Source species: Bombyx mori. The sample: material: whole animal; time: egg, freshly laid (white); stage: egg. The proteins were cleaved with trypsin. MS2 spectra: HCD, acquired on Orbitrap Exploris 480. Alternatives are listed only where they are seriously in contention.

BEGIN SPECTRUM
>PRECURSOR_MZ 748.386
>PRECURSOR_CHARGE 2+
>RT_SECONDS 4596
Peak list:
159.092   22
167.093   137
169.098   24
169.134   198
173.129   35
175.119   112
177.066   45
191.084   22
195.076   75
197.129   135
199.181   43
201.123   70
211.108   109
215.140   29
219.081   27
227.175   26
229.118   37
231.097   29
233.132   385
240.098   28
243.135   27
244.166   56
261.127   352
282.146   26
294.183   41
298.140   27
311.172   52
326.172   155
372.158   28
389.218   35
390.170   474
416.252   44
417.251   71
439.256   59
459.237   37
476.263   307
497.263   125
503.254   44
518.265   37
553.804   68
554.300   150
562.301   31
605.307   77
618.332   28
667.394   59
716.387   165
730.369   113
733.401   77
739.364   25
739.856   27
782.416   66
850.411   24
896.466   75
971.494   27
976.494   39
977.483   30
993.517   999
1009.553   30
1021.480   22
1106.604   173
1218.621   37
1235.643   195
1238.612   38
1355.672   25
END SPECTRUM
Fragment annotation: y1 = 175.119, y4 = 476.263, y5 = 605.307, y6 = 733.401, y7 = 896.466, y8 = 993.517, y8++ = 497.263, y9 = 1106.604, y9++ = 553.804, y10 = 1235.643, y10++ = 618.332, b2 = 261.127, b3 = 390.170, b4 = 503.254, y4-NH3 = 459.237, y8-NH3 = 976.494, y10-NH3 = 1218.621, b2-CH4SO = 197.129, b3-CH4SO = 326.172, b3-H2O = 372.158, b4-CH4SO = 439.256, a2 = 233.132, p-CH4SO++ = 716.387, int. IE-CO = 215.140, int. IE = 243.135, int. PYK = 389.218, int. PYKE = 518.265
Proposed peptide: M[Oxidation]IELPYKEPGFR (confidence 0.99)
Share of listed intensity explained: 69%
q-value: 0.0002
Precursor neutral mass: 1494.757 Da